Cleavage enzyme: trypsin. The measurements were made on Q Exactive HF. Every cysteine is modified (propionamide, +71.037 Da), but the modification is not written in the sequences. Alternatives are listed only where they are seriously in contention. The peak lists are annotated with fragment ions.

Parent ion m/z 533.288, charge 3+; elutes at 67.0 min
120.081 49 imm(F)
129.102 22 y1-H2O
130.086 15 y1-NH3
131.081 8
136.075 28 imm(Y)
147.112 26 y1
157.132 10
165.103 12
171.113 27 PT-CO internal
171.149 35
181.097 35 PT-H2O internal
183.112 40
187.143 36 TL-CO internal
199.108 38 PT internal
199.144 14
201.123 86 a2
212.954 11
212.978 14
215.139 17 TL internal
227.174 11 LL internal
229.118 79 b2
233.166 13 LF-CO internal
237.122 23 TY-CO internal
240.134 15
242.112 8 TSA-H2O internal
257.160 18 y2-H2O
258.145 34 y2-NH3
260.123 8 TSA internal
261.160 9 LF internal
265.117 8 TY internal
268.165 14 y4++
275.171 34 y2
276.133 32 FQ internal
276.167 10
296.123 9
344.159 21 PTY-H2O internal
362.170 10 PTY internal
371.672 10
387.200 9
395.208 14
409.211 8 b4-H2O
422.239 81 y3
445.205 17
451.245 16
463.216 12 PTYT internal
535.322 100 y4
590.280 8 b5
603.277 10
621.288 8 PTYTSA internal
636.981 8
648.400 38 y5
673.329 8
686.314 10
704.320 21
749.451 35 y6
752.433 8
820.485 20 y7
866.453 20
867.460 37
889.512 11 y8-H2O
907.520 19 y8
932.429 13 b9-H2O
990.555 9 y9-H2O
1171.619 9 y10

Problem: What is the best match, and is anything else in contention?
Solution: LDPTYTSATLLFQK (confidence 99%)

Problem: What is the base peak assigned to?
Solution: The ion y4 gives the peak at m/z 535.322; it corresponds to the last 4 residues (LFQK), charge 1+.